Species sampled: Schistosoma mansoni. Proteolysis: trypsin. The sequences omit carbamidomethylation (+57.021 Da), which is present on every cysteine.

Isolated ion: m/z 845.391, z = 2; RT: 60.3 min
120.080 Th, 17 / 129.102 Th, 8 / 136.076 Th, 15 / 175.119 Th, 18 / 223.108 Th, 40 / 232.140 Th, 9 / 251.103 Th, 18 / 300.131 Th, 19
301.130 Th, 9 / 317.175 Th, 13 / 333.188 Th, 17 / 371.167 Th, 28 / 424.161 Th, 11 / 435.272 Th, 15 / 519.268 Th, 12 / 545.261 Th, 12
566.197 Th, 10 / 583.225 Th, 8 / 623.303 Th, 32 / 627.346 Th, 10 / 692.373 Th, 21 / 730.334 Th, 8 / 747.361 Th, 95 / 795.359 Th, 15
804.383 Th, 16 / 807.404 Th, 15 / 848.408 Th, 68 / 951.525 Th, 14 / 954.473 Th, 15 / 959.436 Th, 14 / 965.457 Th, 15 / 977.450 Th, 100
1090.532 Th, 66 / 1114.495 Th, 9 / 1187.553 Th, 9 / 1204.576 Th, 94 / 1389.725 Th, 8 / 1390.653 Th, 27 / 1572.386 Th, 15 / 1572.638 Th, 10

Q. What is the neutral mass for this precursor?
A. Take the m/z, subtract 1.00728, multiply what remains by 2, and you get 1688.767 Da.

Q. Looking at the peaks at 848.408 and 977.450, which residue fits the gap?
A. The distance between the peaks is 129.042, which fits the residue mass of glutamate (E), 129.043.

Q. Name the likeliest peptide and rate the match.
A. ANNWNLETPMWTGR (0.99)

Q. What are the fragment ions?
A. y8+ 977.450 | y6+ 747.361 | y10+ 1204.576 | y7+ 848.408 | y9+ 1090.532 | y11+ 1390.653 | b3+ 300.131 | y1+ 175.119 | y3+ 333.188 | y8-H2O+ 959.436 | y4+ 519.268 | y10-NH3+ 1187.553 | int NW 301.130 | y2+ 232.140 | y6-NH3+ 730.334 | b5-NH3+ 583.225
Likely co-fragmented peptide: LIRDEPINVGLSDEHNPDYGKVTTESEPCFDAADFIR (5+), giving y3+ 435.272 | b5+ 627.346 | y6+ 692.373 | y7+ 807.404 | b8+ 951.525 | y8+ 954.473 | y9+ 1114.495